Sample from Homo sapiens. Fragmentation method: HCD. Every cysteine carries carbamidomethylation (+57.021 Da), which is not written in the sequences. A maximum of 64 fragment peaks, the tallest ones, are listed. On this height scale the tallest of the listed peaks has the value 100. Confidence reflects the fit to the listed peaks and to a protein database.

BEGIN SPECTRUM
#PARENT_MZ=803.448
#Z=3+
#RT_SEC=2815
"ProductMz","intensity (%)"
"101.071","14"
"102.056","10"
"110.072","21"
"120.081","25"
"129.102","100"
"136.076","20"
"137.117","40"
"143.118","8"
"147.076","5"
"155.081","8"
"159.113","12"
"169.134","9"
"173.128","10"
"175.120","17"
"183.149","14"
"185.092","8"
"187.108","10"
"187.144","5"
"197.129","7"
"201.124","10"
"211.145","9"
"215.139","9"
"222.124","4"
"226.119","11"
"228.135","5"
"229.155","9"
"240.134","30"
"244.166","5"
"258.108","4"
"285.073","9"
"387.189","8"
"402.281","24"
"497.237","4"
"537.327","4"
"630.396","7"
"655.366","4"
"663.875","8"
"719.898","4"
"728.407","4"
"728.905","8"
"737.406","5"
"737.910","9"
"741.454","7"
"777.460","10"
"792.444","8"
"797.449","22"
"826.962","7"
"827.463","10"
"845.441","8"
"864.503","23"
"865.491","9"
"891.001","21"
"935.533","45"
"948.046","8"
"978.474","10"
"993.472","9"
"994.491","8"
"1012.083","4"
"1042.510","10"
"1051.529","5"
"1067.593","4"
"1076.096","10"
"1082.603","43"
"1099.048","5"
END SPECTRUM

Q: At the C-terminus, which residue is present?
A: The residue is arginine (R).

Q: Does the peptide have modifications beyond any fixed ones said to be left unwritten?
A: Negative.

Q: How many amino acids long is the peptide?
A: Residues: 20.

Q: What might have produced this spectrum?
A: EKEQIKTLNNKFASFIDKVR
Certainty: 0.99

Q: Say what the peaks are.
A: imm Q 101.071, a1 102.056, imm F 120.081, y1 175.120, b3-18^2 185.092, int TL-28 187.144, int TL-18 197.129, int TL 215.139, int LN 228.135, b2-18 240.134, int EQ 258.108, b3 387.189, y3 402.281, b4-18 497.237, y5 630.396, b11-17^2 655.366, b11^2 663.875, y12^2 719.898, b12-18^2 728.407, b12^2 737.406, y6 777.460, p-18^3 797.449, y14^2 826.962, y14^2 iso1 827.463, y7 864.503, y15^2 891.001, y8 935.533, y18^2 1076.096, y9 1082.603

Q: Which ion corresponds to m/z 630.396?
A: That peak, m/z 630.396, is y5: the last 5 residues (IDKVR), charge 1+.

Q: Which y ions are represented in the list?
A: y1, y3, y5, y6, y7, y8, y9, y12, y14, y15 and y18.

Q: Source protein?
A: Keratin, type II cuticular Hb4 (KRT84, Q9NSB2), residues 165 to 184 (other genes whose proteins hold it: 1).